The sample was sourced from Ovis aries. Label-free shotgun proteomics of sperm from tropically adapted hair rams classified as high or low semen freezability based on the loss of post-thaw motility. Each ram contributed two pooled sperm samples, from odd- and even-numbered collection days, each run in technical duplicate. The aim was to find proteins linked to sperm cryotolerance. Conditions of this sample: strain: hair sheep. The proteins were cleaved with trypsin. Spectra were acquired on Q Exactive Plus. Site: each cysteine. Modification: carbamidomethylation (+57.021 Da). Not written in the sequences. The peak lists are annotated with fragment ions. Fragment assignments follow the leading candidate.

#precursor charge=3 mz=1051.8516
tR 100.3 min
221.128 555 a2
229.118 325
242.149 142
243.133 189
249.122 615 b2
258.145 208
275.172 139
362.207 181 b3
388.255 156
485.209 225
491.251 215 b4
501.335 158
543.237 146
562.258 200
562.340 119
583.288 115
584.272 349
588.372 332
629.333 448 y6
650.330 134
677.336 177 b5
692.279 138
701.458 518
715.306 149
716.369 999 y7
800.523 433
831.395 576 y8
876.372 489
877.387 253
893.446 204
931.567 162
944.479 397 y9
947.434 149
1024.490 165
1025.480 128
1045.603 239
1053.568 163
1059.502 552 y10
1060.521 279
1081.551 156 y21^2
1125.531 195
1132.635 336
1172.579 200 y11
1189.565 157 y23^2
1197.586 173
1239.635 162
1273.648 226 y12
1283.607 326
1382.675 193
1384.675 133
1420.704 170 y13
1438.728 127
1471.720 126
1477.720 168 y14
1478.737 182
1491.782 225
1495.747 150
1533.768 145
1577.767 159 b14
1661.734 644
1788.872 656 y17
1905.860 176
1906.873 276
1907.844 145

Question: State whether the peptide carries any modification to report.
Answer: No, none to report.

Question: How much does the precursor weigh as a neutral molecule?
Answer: Taking the proton mass 1.00728 off the m/z and then multiplying by 3 gives 3152.533 Da.

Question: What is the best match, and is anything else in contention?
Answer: TFLEWVTDSGTKPDVGFTLDIDSPATQGR, probability 99%

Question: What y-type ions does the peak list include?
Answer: y6, y7, y8, y9, y10, y11, y12, y13, y14, y17, y21 and y23.

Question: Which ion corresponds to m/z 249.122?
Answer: The signal at m/z 249.122 corresponds to b2, namely the first 2 residues (TF), charge 1+.

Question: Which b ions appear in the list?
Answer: b2, b3, b4, b5 and b14.

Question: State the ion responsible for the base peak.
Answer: The ion at m/z 716.369 is y7, corresponding to the last 7 residues (SPATQGR), charge 1+.